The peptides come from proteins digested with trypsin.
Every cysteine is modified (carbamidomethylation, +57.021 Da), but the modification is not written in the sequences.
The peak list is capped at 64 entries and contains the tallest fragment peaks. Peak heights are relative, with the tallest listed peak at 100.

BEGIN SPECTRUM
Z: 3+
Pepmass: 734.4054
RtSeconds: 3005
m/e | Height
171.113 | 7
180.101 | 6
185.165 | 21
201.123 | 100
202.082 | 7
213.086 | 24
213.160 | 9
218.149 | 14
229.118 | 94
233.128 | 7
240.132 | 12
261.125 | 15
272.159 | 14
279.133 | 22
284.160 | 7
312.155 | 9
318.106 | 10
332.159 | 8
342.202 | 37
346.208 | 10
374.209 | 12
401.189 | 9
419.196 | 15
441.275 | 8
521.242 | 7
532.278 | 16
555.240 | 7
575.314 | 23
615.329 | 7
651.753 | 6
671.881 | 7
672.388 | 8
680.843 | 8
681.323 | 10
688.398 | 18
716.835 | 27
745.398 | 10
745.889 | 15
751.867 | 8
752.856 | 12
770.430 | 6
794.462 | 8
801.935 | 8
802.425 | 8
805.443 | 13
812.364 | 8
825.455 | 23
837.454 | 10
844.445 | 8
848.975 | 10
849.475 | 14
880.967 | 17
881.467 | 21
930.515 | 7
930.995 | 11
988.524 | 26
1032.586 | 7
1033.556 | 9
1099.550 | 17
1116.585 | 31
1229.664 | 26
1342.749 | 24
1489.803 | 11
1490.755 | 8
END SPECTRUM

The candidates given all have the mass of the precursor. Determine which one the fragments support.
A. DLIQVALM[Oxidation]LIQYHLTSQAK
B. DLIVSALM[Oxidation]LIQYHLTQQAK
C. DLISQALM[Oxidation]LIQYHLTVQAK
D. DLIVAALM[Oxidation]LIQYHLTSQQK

It is B, DLIVSALM[Oxidation]LIQYHLTQQAK. b and y ions with a match: 5 for A, 19 for B, 5 for C and 5 for D.

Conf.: 99%
Peak labels: 218.15 y2 | 346.21 y3 | 575.31 y5 | 688.40 y6 | 825.46 y7 | 988.52 y8 | 1116.59 y9 | 1229.66 y10 | 615.33 y10^2+ | 1342.75 y11 | 671.88 y11^2+ | 745.40 y12^2+ | 801.94 y13^2+ | 837.45 y14^2+ | 880.97 y15^2+ | 930.52 y16^2+ | 229.12 b2 | 342.20 b3 | 441.28 b4 | 1099.55 y9-NH3 | 848.98 y15-CH4SO^2+ | 805.44 b14-NH3^2+ | 201.12 a2 | 185.17 int IV-CO | 213.16 int IV | 261.13 int LM[Oxidation] | 272.16 int SAL | 374.21 int LM[Oxidation]L | 419.20 int SALM[Oxidation] | 672.39 y11^2+ M+1 | 849.48 y15-CH4SO^2+ M+1 | 881.47 y15^2+ M+1